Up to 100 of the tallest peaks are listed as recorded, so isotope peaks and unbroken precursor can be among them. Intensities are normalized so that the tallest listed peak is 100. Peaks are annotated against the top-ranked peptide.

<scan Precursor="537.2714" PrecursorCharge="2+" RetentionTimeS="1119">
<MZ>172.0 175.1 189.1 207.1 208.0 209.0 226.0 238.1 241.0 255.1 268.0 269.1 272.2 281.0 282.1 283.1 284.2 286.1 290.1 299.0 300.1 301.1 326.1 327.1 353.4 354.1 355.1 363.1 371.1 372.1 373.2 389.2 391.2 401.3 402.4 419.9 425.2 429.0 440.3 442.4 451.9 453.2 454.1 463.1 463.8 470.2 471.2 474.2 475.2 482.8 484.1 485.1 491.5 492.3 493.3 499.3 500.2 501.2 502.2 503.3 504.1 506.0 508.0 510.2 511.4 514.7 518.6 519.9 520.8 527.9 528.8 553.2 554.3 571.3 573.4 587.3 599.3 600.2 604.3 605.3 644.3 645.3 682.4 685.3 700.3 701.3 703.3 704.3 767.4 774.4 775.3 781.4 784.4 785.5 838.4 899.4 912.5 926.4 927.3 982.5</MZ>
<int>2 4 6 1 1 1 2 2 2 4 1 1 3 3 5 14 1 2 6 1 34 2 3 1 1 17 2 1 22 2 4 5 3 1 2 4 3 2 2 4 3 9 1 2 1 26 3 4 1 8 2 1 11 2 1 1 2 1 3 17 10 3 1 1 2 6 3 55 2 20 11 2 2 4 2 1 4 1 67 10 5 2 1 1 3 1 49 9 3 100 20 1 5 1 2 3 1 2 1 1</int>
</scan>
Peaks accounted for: y1 = 175.1, y2 = 290.1, y3 = 389.2, y4 = 503.3, y5 = 604.3, y6 = 703.3, y7 = 774.4, b2 = 300.1, b3 = 371.1, b4 = 470.2, b5 = 571.3, b7 = 784.4, b8 = 899.4, b2-H2O = 282.1, b2-NH3 = 283.1, b3-NH3 = 354.1, b4-NH3 = 453.2, b5-H2O = 553.2, b7-NH3 = 767.4, b3-NH3 13C = 355.1, b4-NH3 13C = 454.1, b4 13C = 471.2, y5 13C = 605.3, y6 13C = 704.3, y7 13C = 775.3, b7 13C = 785.5
Peptide: [+57.0215]-NQAVTNVDR - 0.75
Observed mass: 1072.528 Da

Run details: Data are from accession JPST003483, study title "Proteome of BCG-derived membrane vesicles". The sample was taken from Mycobacterium tuberculosis variant bovis BCG. Sample details: strain: BCG; material: membrane vesicles; extract: SDS-PAGE in-gel tryptic digest. The protein sample was treated with trypsin for digestion. Instrument: LTQ Orbitrap Velos Pro. MS2 resolution: low (0.5 m/z tolerance).